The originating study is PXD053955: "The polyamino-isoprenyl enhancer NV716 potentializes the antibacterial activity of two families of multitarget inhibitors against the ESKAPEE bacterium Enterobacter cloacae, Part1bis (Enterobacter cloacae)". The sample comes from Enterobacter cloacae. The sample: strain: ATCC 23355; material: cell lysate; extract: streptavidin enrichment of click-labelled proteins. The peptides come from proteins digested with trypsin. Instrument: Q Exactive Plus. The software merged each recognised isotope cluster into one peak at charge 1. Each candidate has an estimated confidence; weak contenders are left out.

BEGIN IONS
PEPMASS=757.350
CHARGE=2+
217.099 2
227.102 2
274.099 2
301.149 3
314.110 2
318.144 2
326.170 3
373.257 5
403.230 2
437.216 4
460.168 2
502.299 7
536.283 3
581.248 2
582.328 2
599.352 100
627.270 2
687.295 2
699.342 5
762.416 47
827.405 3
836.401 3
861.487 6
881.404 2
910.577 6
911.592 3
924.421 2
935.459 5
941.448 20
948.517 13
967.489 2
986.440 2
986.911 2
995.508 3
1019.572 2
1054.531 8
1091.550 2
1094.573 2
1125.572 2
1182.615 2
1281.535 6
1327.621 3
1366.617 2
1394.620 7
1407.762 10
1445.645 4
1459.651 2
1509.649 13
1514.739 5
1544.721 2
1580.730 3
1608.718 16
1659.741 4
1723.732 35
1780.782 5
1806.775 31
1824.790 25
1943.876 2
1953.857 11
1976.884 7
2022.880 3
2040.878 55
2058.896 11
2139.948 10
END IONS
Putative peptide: GESDAINQYVFDR
Confidence: 0.90
Modified residues: none
Molecular formula: C65H96N18O24
Calculated monoisotopic mass: 1512.6845 Da
Backbone bonds with an ion: 9 of 12
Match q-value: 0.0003
Protein's organism: Enterobacter cloacae
Order not shown by the fragments: G1-E2, F11-R13
Peak identities:
- b3+, 274.10
- y3+, 437.22
- b5+, 460.17
- y4+, 536.28
- b7+, 687.30
- y5+, 699.34
- y6+, 827.41
- y7-NH3+, 924.42
- y7+, 941.45
- y8+, 1054.53
- y9+, 1125.57
- y11+, 1327.62